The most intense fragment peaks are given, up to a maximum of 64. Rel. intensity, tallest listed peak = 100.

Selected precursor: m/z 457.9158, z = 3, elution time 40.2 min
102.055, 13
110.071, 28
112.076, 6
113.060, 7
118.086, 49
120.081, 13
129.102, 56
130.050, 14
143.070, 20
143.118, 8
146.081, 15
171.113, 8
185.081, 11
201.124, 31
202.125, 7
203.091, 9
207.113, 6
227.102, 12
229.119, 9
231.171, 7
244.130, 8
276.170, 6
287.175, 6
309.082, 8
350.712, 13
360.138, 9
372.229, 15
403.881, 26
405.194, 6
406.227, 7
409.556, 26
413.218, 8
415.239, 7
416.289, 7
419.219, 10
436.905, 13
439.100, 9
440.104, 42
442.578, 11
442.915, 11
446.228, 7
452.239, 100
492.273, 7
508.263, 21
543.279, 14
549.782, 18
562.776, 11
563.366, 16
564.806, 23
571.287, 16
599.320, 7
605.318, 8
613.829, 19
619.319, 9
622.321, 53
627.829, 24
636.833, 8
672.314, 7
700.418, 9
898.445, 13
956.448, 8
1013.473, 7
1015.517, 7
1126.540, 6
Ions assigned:
118.086 → y1
231.171 → y2
416.289 → y4
700.418 → y6
350.712 → y6++
1015.517 → y9
508.263 → y9++
564.806 → y10++
622.321 → y11++
244.130 → b2
543.279 → b5
405.194 → b7++
956.448 → b8
571.287 → b10++
627.829 → b11++
406.227 → y7-H2O++
227.102 → b2-NH3
562.776 → b10-NH3++
619.319 → b11-NH3++
452.239 → precursor-NH3+++
143.118 → int. LG-CO
171.113 → int. LG
201.124 → int. DL-CO
229.119 → int. DL
276.170 → int. FK
102.055 → imm(E)
110.071 → imm(H)
120.081 → imm(F)
202.125 → int. DL-CO isotope
ID: KDLGEEHFKGLV (confidence 99%)
Mods: none
Intensity explained: 53%
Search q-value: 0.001
Precursor neutral mass: 1370.726 Da
Order not shown by the fragments: G4-E5, K9-G10

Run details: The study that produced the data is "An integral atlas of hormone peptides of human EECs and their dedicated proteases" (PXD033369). organism=Homo sapiens. Sample conditions: genotype: CPE knockout. Data were acquired on peptides that had not been treated with a protease. Spectrometer: Orbitrap Exploris 480.